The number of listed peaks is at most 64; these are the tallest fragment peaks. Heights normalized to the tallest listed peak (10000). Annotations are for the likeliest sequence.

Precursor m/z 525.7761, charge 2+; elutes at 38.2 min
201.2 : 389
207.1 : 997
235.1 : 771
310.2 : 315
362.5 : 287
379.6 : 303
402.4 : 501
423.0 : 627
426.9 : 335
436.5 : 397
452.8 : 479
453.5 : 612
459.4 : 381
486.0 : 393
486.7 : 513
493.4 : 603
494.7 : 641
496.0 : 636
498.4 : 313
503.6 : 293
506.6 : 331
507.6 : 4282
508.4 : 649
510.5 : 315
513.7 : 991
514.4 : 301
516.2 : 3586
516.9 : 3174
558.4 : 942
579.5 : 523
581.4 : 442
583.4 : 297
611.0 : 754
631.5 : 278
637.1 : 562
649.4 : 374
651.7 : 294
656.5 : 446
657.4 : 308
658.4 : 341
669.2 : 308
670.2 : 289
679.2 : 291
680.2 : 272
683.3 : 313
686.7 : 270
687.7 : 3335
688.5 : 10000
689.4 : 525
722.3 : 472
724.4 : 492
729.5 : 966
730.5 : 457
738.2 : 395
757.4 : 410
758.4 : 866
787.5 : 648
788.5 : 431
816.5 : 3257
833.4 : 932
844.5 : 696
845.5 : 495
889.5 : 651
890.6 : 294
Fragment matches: y4+ = 402.4; y6+ = 558.4; y7+ = 687.7; y8+ = 816.5; b2+ = 235.1; b6+ = 649.4; b8+ = 833.4; y2-NH3+ = 201.2; a2+ = 207.1; precursor-H2O++ = 516.9
Match: SFEEGVAIAK [99%]
Elemental formula: C47H75N11O16
Mass error: -1.6 ppm
Matched intensity: 26%
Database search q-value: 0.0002
Taxon: Clostridioides difficile
Residues the ladder does not order: S1-F2, G5-V6, A7-I8, A9-K10

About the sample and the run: The material is from Clostridioides difficile 630. Cytosolic protein from sonicated cells, 14N sample mixed 1:1 with 15N heavy standard, SDS-PAGE with 10 gel slices, in-gel trypsin digestion, iRT peptides; nanoLC C18 80 min gradient, LTQ Orbitrap Velos Pro, top-20 DDA. Sample conditions: strain: 630Δerm; material: cells; extract: cytosolic protein fraction; medium: brain heart infusion (BHI) complex medium; time: late exponential phase; internal standard: 15N-labelled cells grown on 15N-CDCM. Proteolysis: trypsin. Note that the data were acquired on LTQ Orbitrap Velos with CID fragmentation. Fragment masses are of low resolution, good to about 0.5 m/z.